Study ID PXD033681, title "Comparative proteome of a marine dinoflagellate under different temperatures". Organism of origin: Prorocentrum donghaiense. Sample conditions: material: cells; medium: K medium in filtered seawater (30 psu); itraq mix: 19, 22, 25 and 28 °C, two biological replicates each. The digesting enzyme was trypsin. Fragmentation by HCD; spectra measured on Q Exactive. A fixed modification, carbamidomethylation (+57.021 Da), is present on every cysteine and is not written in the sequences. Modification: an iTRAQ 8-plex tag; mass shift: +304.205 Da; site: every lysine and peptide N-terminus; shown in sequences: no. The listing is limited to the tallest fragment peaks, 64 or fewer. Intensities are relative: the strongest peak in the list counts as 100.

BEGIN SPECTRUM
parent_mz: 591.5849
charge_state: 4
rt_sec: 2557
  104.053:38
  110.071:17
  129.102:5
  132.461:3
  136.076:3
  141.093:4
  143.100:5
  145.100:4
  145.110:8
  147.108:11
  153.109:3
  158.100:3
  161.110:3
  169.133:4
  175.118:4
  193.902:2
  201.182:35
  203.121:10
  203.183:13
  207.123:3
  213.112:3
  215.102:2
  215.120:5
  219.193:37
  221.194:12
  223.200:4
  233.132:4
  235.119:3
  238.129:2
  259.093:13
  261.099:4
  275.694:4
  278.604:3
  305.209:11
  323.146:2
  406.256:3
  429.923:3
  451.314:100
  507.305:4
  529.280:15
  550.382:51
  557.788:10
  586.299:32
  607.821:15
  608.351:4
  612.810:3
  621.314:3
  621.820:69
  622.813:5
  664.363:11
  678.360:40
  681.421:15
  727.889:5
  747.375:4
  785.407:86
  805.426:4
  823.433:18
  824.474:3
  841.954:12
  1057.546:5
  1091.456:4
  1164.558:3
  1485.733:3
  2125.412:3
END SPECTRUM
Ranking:
1. TTTAGSPHGGALVDLMVK - almost certain
Chemical formula: C89[13C]14H175N27[15N]2O31S; Theoretical neutral mass: 2362.3140 Da; Precursor mass error: -1.5 ppm; Cleavages seen: 14 of 17; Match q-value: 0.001; Measured neutral mass: 2362.310 Da
What each peak is:
ion	m/z
imm(M)	104.053
imm(H)	110.071
int. PH-28	207.123
int. VD	215.102
int. PH	235.119
y2^2+	275.694
intact tag	305.209
int. HGGA	323.146
b1	406.256
y1	451.314
b2	507.305
b8^2+	529.280
y2	550.382
b9^2+	557.788
b10^2+	586.299
b3	608.351
b11-18^2+	612.810
b11^2+	621.820
b12^2+	678.360
y3	681.421
b13^2+	727.889
b14^2+	785.407
b6-18	805.426
b6	823.433
b15^2+	841.954
b8	1057.546